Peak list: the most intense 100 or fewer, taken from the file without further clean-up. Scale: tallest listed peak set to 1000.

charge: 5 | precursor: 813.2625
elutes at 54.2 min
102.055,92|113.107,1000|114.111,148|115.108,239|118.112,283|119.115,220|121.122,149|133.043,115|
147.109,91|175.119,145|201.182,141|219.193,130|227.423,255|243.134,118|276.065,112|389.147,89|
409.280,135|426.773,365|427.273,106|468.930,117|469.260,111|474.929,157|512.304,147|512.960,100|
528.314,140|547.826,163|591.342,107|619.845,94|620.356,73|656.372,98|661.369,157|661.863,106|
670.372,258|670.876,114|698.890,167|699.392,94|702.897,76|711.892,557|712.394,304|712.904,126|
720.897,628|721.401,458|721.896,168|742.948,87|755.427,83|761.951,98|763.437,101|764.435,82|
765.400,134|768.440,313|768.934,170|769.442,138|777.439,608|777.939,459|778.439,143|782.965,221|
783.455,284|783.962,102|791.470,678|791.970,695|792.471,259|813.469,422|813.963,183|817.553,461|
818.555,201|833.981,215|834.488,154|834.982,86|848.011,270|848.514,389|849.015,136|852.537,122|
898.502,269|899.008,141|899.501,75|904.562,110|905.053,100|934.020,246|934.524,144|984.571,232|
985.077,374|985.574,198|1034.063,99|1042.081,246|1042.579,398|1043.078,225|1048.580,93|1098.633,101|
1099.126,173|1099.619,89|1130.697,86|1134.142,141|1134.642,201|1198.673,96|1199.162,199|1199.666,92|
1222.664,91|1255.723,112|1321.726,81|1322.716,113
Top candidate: [iTRAQ8plex]-K[iTRAQ8plex]DGNASGTTLLEALDC[Carbamidomethyl]ILPPTRPTDK[iTRAQ8plex]PLR, 99%
Modified residues: an iTRAQ 8-plex tag on the N-terminus, an iTRAQ 8-plex tag on K1, carbamidomethylation on C16 and an iTRAQ 8-plex tag on K26
Precursor error: +1.2 ppm
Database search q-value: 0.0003
Fragment matches: {"102.055": "immonium E", "113.107": "tag reporter", "114.111": "tag reporter", "115.108": "tag reporter", "118.112": "tag reporter", "119.115": "tag reporter", "121.122": "tag reporter", "133.043": "immonium C(cam)", "175.119": "y1", "243.134": "int LE", "276.065": "int DC[Carbamidomethyl]", "389.147": "int LDC[Carbamidomethyl]", "409.280": "y4++", "426.773": "b2++", "427.273": "b2++ iso1", "512.304": "b4++", "547.826": "b5++", "591.342": "b6++", "619.845": "b7++", "661.369": "b8-H2O++", "670.372": "b8++", "670.876": "b8++ iso1", "711.892": "b9-H2O++", "712.394": "b9-H2O++ iso1", "720.897": "b9++", "721.401": "b9++ iso1", "742.948": "y10++", "768.440": "b10-H2O++", "777.439": "b10++", "777.939": "b10++ iso1", "778.439": "b10++ iso2", "782.965": "y11-NH3++", "791.470": "y11++", "791.970": "y11++ iso1", "792.471": "y11++ iso2", "817.553": "y4", "818.555": "y4 iso1", "833.981": "b11++", "834.488": "b11++ iso1", "848.011": "y12++", "848.514": "y12++ iso1", "849.015": "y12++ iso2", "852.537": "b2", "898.502": "b12++", "899.008": "b12++ iso1", "904.562": "y13++", "934.020": "b13++", "934.524": "b13++ iso1", "984.571": "y14++", "985.077": "y14++ iso1", "985.574": "y14++ iso2", "1042.081": "y15++", "1042.579": "y15++ iso1", "1043.078": "y15++ iso2", "1098.633": "y16++", "1099.126": "y16++ iso1", "1099.619": "y16++ iso2", "1134.142": "y17++", "1134.642": "y17++ iso1", "1198.673": "y18++", "1321.726": "b8-H2O", "1322.716": "b8-NH3"}

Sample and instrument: The biological source of the sample is Capra hircus. Experimental condition: strain: Anhui white goat; material: ovary; itraq mix: prepubertal and pubertal ovaries. Digestion enzyme: trypsin. Analysis was carried out on Q Exactive HF.